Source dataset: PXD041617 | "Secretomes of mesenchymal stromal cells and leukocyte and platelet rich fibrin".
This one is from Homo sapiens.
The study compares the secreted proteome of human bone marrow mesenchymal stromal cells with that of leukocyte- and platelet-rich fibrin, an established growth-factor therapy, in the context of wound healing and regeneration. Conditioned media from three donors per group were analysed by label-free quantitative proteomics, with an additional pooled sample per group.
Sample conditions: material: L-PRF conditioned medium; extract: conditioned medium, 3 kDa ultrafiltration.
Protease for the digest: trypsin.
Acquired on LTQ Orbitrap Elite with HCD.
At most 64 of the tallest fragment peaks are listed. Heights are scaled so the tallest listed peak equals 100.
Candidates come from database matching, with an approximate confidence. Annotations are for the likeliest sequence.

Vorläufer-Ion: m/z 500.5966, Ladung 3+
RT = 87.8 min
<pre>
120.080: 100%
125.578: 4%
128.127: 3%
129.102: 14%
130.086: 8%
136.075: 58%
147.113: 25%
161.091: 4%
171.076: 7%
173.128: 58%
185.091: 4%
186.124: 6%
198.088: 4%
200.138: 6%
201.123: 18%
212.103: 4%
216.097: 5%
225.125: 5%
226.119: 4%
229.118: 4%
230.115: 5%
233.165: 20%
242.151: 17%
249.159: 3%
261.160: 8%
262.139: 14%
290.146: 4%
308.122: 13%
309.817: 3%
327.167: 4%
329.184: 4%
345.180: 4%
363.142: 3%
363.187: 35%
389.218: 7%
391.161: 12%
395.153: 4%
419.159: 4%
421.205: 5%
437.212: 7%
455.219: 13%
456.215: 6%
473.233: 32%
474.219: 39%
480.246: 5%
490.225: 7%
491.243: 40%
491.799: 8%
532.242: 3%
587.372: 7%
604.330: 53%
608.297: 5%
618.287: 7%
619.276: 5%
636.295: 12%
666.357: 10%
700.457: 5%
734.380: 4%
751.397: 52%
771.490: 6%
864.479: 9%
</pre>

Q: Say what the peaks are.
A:
m/z 147.113: y1
m/z 262.139: y2
m/z 363.187: y3
m/z 491.243: y4
m/z 604.330: y5
m/z 751.397: y6
m/z 864.479: y7
m/z 201.123: b2
m/z 329.184: b3
m/z 473.233: b5
m/z 636.295: b6
m/z 129.102: y1-H2O
m/z 130.086: y1-NH3
m/z 345.180: y3-H2O
m/z 474.219: y4-NH3
m/z 734.380: y6-NH3
m/z 455.219: b5-H2O
m/z 456.215: b5-NH3
m/z 618.287: b6-H2O
m/z 619.276: b6-NH3
m/z 173.128: a2
m/z 198.088: internal-QS-H2O
m/z 212.103: internal-QT-H2O
m/z 216.097: internal-QS
m/z 230.115: internal-QT
m/z 233.165: internal-LF-CO
m/z 242.151: internal-LQ
m/z 261.160: internal-LF
m/z 308.122: internal-SGY
m/z 389.218: internal-FIQ
m/z 421.205: internal-SGYL
m/z 120.080: immonium F
m/z 136.075: immonium Y

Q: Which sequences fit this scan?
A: SLQSGYLFIQTDK
Estimated probability: 99%
Other contenders: nothing close

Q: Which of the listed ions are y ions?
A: y1, y2, y3, y4, y5, y6 and y7.

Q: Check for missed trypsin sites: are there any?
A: It has none.

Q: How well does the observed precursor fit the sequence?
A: Calculation gives m/z 500.5962, hence an error of +0.8 ppm.